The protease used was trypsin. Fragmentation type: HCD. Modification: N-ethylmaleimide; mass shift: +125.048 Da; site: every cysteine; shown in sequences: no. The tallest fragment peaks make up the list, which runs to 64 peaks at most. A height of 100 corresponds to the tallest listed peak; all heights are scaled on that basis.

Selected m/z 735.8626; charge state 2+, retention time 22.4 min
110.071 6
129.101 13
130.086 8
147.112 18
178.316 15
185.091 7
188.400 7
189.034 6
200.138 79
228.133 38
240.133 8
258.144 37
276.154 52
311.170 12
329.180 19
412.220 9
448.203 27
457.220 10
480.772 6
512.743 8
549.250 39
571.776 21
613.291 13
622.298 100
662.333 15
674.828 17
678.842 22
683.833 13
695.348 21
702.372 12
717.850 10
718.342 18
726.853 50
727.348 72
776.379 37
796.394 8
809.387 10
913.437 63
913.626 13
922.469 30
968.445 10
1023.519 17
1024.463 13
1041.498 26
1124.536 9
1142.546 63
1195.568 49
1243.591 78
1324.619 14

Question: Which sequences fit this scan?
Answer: {"NLTTQHNITGDEK": "99%"}

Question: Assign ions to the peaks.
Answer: 110.071 (Imm-H), 129.101 (y1-H2O), 130.086 (y1-NH3), 147.112 (y1), 200.138 (a2), 228.133 (b2), 258.144 (y2-H2O), 276.154 (y2), 311.170 (b3-H2O), 329.180 (b3), 412.220 (b4-H2O), 448.203 (y4), 457.220 (y8(2+)), 512.743 (y9-NH3(2+)), 549.250 (y5), 571.776 (y10(2+)), 613.291 (y11-H2O(2+)), 622.298 (y11(2+)), 662.333 (y6), 678.842 (y12(2+)), 695.348 (b6), 726.853 (parent-H2O(2+)), 727.348 (parent-NH3(2+)), 776.379 (y7), 809.387 (b7), 913.437 (y8), 922.469 (b8), 1023.519 (b9), 1024.463 (y9-NH3), 1041.498 (y9), 1124.536 (y10-H2O), 1142.546 (y10), 1195.568 (b11), 1243.591 (y11), 1324.619 (b12)

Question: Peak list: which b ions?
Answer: b2, b3, b6, b7, b8, b9, b11 and b12.

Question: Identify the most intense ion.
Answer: The ion at m/z 622.298 is y11(2+), corresponding to the last 11 residues (TTQHNITGDEK), charge 2+.

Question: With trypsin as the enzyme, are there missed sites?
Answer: No, none.